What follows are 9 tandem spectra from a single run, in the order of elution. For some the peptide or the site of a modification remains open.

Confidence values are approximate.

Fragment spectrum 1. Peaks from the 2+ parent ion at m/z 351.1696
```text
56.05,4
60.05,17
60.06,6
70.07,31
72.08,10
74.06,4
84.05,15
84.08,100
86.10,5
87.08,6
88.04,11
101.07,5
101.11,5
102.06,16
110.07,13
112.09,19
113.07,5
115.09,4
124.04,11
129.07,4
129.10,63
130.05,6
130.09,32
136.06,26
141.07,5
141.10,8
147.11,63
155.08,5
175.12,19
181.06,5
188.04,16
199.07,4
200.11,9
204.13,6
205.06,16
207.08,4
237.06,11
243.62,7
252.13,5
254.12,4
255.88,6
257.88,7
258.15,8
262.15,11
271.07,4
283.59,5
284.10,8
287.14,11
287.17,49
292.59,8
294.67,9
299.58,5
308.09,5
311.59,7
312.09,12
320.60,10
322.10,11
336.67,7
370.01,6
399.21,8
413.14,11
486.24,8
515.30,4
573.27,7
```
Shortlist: no reliable match
Measured neutral mass: 700.325 Da

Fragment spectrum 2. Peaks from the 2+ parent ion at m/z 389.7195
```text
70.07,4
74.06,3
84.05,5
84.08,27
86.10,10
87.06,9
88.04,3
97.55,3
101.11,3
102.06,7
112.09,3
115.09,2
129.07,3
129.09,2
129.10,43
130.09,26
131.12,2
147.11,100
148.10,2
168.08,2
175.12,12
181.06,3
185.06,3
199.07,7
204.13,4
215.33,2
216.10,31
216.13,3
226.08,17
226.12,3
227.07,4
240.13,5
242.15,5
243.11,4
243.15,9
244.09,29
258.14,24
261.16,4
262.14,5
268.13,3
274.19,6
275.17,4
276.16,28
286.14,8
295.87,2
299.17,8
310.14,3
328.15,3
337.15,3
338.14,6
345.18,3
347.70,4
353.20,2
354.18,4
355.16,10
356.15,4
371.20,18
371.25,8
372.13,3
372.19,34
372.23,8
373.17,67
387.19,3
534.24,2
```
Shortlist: unidentified
Measured neutral mass: 777.424 Da

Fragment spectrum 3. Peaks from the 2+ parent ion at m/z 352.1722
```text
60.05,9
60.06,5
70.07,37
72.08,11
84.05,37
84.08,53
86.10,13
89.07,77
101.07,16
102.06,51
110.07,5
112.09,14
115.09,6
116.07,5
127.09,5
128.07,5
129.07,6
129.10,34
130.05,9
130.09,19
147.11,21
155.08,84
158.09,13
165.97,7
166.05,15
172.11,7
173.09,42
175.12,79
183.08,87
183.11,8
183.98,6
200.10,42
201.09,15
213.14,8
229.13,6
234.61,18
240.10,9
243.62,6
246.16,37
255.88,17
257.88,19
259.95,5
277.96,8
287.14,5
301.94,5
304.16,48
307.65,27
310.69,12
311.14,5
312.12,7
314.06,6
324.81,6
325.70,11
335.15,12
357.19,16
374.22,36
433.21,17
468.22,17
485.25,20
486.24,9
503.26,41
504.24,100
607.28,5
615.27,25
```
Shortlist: none found
Measured neutral mass: 702.330 Da

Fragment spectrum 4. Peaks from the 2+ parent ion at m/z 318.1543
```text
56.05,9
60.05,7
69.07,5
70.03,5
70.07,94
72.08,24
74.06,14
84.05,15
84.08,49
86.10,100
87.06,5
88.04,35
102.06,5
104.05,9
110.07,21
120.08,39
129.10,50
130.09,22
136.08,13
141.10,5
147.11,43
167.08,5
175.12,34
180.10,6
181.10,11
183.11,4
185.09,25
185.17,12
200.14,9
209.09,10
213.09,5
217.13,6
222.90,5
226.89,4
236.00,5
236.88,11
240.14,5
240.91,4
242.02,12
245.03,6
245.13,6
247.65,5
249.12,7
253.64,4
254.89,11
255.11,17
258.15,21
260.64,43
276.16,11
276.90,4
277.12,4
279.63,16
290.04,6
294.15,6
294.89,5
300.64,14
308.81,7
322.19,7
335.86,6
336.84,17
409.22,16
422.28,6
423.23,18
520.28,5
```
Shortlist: unidentified
Measured neutral mass: 634.294 Da

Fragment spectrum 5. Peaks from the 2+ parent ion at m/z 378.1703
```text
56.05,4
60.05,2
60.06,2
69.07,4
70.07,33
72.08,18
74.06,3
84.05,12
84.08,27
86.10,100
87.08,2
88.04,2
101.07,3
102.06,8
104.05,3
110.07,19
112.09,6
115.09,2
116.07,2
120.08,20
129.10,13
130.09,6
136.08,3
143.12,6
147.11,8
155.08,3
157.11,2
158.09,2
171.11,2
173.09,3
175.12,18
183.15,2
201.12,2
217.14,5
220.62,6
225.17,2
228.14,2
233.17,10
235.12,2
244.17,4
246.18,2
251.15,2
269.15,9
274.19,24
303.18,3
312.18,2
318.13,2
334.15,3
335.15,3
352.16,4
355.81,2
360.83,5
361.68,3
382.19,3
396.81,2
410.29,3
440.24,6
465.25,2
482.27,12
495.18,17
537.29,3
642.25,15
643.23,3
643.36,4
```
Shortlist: none found
Measured neutral mass: 754.326 Da

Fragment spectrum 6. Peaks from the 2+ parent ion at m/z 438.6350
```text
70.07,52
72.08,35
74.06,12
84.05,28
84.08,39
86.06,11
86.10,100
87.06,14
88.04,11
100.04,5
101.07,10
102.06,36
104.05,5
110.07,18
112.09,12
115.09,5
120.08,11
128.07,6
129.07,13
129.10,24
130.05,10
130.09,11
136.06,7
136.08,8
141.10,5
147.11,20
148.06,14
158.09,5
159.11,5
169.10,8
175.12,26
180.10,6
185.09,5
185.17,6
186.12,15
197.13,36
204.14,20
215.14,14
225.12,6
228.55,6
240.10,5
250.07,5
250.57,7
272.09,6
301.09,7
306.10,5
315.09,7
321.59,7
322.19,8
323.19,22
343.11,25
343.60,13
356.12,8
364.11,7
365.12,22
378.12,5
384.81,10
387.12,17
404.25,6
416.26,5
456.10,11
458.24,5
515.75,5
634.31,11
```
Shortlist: no reliable match
Measured neutral mass: 875.255 Da

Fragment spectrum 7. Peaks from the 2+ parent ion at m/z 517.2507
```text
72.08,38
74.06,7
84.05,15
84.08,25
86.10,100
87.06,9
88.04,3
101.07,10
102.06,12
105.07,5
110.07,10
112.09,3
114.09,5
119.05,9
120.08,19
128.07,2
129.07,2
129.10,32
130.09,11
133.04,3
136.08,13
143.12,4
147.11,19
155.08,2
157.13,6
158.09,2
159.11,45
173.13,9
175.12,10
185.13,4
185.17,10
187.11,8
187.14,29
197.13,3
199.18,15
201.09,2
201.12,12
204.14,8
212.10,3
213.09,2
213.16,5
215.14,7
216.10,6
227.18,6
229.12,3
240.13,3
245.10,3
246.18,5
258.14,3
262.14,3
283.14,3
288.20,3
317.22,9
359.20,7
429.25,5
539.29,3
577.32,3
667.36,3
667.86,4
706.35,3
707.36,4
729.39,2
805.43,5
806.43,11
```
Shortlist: none found
Measured neutral mass: 1032.487 Da

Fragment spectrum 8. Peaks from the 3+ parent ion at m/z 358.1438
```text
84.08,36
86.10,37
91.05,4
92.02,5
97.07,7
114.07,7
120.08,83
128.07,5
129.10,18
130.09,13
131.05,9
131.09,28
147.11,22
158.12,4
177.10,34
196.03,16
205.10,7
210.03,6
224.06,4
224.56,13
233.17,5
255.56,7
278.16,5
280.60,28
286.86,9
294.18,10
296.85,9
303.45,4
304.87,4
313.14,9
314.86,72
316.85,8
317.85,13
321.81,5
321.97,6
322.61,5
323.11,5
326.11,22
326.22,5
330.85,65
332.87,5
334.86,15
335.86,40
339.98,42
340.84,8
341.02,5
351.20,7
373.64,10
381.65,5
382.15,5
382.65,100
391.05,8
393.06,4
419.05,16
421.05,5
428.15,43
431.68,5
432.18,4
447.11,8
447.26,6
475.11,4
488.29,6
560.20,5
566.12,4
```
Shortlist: no confident match
Measured neutral mass: 1071.410 Da

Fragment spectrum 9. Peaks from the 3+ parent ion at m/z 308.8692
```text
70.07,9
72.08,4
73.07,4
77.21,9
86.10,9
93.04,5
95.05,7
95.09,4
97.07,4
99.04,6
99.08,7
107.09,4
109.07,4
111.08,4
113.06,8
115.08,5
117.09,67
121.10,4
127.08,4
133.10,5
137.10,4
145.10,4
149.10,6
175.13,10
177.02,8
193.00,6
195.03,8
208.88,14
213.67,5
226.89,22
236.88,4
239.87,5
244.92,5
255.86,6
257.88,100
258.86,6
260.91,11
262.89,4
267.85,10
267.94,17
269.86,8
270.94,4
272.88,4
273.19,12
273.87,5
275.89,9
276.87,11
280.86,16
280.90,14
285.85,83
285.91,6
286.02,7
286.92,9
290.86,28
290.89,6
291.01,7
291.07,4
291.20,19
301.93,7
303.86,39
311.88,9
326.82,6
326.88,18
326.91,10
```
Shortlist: none found
Measured neutral mass: 923.586 Da

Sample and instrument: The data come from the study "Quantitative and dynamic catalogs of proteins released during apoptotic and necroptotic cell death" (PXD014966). Sample species: Homo sapiens. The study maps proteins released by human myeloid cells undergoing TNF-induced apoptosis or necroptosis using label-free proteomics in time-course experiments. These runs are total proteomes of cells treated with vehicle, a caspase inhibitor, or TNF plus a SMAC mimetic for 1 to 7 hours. Conditions of this sample: time: 7 h; method: label-free. Proteins were cut into peptides with trypsin. Fragmentation method: HCD.